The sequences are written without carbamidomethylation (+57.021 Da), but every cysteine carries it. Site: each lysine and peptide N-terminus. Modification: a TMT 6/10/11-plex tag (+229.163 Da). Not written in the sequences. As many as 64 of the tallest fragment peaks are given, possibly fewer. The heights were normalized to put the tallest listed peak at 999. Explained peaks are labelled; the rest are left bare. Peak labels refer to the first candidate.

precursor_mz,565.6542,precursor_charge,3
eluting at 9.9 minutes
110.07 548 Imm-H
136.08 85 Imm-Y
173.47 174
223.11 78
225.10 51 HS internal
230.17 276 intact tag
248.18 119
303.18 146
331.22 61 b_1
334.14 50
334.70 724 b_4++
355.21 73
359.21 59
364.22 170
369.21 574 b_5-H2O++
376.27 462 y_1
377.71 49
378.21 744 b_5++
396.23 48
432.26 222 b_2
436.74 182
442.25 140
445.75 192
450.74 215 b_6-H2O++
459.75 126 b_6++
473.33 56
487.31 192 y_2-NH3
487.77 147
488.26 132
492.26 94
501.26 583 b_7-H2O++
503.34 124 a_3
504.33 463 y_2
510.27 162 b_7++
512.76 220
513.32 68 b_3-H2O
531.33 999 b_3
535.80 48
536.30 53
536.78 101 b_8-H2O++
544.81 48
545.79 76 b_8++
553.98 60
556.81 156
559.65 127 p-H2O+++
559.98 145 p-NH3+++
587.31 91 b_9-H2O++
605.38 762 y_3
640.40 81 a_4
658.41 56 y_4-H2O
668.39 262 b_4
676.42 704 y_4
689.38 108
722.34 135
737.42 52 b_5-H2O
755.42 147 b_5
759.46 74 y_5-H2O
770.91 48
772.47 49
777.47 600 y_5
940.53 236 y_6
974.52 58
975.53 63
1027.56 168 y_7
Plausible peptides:
- TTVHSYTATQK (confident)
Monoisotopic mass: 1693.9405 Da | Mass error: +0.2 ppm | Explained intensity: 78% | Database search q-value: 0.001 | From protein: Glyceraldehyde-3-phosphate dehydrogenase (CTHT_0004880, G0RXZ8) | Position in protein: 175-185 | Species: Chaetomium thermophilum

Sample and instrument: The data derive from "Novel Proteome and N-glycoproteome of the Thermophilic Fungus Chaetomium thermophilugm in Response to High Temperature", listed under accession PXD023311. The biological material was derived from Thermochaetoides thermophila. The sample: strain: CGMCC 3.17990; material: mycelium; medium: CCM medium; time: 3 days growth; temperature: 30, 50 and 55 °C mixed in one TMT set; fraction: 14. Protease for the digest: trypsin. Measured on Q Exactive Plus (HCD).